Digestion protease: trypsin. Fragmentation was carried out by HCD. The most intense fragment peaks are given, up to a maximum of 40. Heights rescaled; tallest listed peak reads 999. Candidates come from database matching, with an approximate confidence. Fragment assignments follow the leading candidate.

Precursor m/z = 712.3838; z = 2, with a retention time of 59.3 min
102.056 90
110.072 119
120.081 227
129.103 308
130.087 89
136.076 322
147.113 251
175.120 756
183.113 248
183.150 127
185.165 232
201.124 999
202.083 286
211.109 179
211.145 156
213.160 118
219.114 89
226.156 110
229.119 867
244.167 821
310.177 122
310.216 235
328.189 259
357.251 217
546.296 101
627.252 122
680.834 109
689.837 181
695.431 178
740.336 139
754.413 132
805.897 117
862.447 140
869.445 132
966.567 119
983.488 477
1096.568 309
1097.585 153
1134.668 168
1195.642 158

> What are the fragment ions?
102.06 = a1, 120.08 = F immonium, 129.10 = y1-H2O, 130.09 = y1-NH3, 136.08 = Y immonium, 147.11 = y1, 183.15 = int LP-CO, 185.17 = int VL-CO, 201.12 = a2, 211.11 = b2-H2O, 211.15 = int LP, 213.16 = int VL, 226.16 = y2-H2O, 229.12 = b2, 244.17 = y2, 310.18 = b3-H2O, 328.19 = b3, 357.25 = y3, 754.41 = y6, 869.45 = y7, 983.49 = y8, 1096.57 = y9, 1195.64 = y10

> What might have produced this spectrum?
1. EVVLNDSFYLPK (fairly confident)

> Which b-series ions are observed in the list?
b2 and b3.

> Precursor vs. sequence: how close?
Expected m/z 712.3770; deviation +9.5 ppm.